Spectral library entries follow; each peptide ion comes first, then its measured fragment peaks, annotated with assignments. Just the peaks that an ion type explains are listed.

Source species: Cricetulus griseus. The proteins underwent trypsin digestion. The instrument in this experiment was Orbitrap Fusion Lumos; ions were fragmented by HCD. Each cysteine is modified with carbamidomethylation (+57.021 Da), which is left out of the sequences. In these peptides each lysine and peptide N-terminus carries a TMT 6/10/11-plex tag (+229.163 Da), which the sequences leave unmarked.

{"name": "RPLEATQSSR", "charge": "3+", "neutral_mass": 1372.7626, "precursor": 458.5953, "data": {"158.092": [385, "y1-NH3"], "175.119": [1000, "y1"], "193.639": [138, "b1++"], "230.114": [182, "internal TQ"], "230.170": [922, "tag ion"], "233.652": [242, "b2-NH3++"], "245.125": [216, "y2-NH3"], "262.151": [221, "y2"], "332.157": [182, "y3-NH3"], "340.186": [118, "internal PLE"], "349.184": [398, "y3"], "363.230": [447, "b4++"], "398.748": [222, "b5++"], "440.266": [324, "b6-H2O++"], "449.272": [404, "b6++"], "452.591": [139, "prec-H2O+++"], "452.924": [170, "prec-NH3+++"], "460.215": [307, "y4-NH3"], "466.297": [195, "b2-NH3"], "477.242": [498, "y4"], "504.296": [115, "b7-H2O++"], "513.301": [601, "b7++"], "547.812": [184, "b8-H2O++"], "556.817": [279, "b8++"], "578.290": [627, "y5"], "579.382": [899, "b3-NH3"], "649.327": [707, "y6"], "708.425": [554, "b4-NH3"], "725.451": [144, "b4"], "760.359": [234, "y7-H2O"], "778.370": [419, "y7"], "779.461": [192, "b5-NH3"], "891.453": [170, "y8"], "897.536": [120, "b6"], "988.506": [631, "y9"]}}
Match confidence: 0.99

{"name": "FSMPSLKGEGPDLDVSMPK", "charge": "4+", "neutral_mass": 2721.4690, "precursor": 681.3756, "data": {"120.081": [23, "imm F"], "187.108": [32, "internal VS"], "213.087": [35, "internal PD"], "230.171": [285, "tag ion"], "237.168": [147, "y2++"], "270.109": [48, "internal GPD"], "284.125": [19, "internal EGP"], "349.245": [25, "a1"], "376.277": [240, "y1"], "377.240": [57, "b1"], "441.199": [43, "internal PDLD"], "464.271": [96, "b2"], "473.329": [1000, "y2"], "577.302": [19, "b3-H2O"], "595.313": [177, "b3"], "604.370": [65, "y3"], "625.374": [254, "b7++"], "653.885": [72, "b8++"], "655.435": [23, "internal PSLK"], "691.402": [142, "y4"], "718.406": [321, "b9++"], "746.917": [161, "b10++"], "761.387": [30, "b5-H2O"], "779.398": [51, "b5"], "841.500": [22, "internal PSLKGE"], "843.952": [33, "b12-H2O++"], "852.957": [403, "b12++"], "864.487": [18, "a6"], "892.482": [28, "b6"], "909.502": [56, "b13++"], "958.008": [37, "b14-H2O++"], "967.013": [463, "b14++"], "1016.547": [21, "b15++"], "1051.058": [107, "b16-H2O++"], "1060.063": [21, "b16++"]}}
Match confidence: 0.99

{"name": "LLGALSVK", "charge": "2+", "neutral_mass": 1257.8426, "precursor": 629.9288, "data": {"171.113": [26, "internal LG"], "230.170": [1000, "tag ion"], "242.150": [30, "internal LGA"], "315.260": [299, "a1"], "329.182": [35, "internal GALS"], "343.255": [538, "b1"], "376.276": [374, "y1"], "428.342": [58, "a2"], "456.338": [206, "b2"], "475.344": [152, "y2"], "513.360": [164, "b3"], "556.402": [82, "a4"], "562.376": [337, "y3"], "584.397": [330, "b4"], "669.486": [39, "a5"], "675.460": [186, "y4"], "697.481": [206, "b5"], "746.496": [71, "y5"], "756.517": [34, "a6"], "766.502": [73, "b6-H2O"], "784.513": [212, "b6"], "785.505": [25, "y6-H2O"], "803.519": [404, "y6"], "865.570": [80, "b7-H2O"], "883.581": [58, "b7"], "898.590": [26, "y7-H2O"], "916.602": [392, "y7"]}}
Match confidence: 0.99

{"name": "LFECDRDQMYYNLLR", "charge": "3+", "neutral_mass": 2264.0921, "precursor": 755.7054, "data": {"120.081": [126, "imm F"], "136.076": [254, "imm Y"], "158.093": [80, "y1-NH3"], "175.119": [395, "y1"], "230.170": [1000, "tag ion"], "271.177": [63, "y2-NH3"], "315.260": [117, "a1"], "343.255": [177, "b1"], "490.323": [101, "b2"], "515.331": [62, "y4"], "583.280": [112, "b7++"], "619.366": [156, "b3"], "647.309": [98, "b8++"], "678.394": [155, "y5"], "686.346": [121, "y10++"], "712.829": [143, "b9++"], "779.396": [54, "b4"], "794.361": [140, "b10++"], "823.875": [58, "y12++"], "841.457": [159, "y6"], "875.893": [113, "b11++"], "894.423": [131, "b5"], "932.914": [271, "b12++"], "961.930": [88, "y14++"], "972.498": [121, "y7"], "1083.531": [77, "y8-NH3"], "1100.556": [165, "y8"], "1148.523": [60, "b7-NH3"], "1215.582": [103, "y9"]}}
Match confidence: 0.99

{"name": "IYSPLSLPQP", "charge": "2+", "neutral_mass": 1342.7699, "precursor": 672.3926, "data": {"136.076": [75, "imm Y"], "183.149": [49, "internal PL-CO"], "211.144": [32, "internal PL"], "226.119": [1000, "y2-H2O"], "227.103": [83, "y2-NH3"], "230.170": [414, "tag ion"], "244.129": [27, "y2"], "280.166": [117, "internal SPL-H2O"], "298.177": [34, "internal SPL"], "315.260": [160, "a1"], "324.156": [109, "y3-NH3"], "341.183": [157, "y3"], "343.255": [327, "b1"], "478.323": [39, "a2"], "506.319": [373, "b2"], "565.356": [106, "a3"], "575.340": [157, "b3-H2O"], "593.350": [880, "b3"], "663.389": [29, "prec-H2O++"], "690.403": [31, "b4"], "775.492": [149, "a5"], "803.487": [395, "b5"], "862.524": [223, "a6"], "872.509": [659, "b6-H2O"], "890.519": [754, "b6"], "975.608": [125, "a7"], "985.592": [137, "b7-H2O"], "1003.603": [111, "b7"]}}
Match confidence: 0.99

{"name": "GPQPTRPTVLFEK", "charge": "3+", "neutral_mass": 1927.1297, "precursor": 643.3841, "data": {"120.081": [75, "imm F"], "230.170": [1000, "tag ion"], "259.197": [59, "a1"], "287.192": [176, "b1"], "376.276": [462, "y1"], "433.756": [179, "b6++"], "484.309": [121, "a3"], "505.319": [219, "y2"], "512.304": [508, "b3"], "637.381": [67, "prec-H2O+++"], "638.883": [88, "b10++"], "652.387": [358, "y3"], "708.925": [145, "y10++"], "710.405": [83, "b5"], "712.417": [68, "b11++"], "765.471": [305, "y4"], "776.939": [120, "b12++"], "821.481": [222, "y12++"], "849.479": [188, "b6-NH3"], "864.541": [98, "y5"], "965.588": [64, "y6"], "1047.580": [70, "b8-NH3"], "1062.640": [349, "y7"], "1146.649": [60, "b9-NH3"], "1259.726": [57, "b10-NH3"]}}
Match confidence: 0.99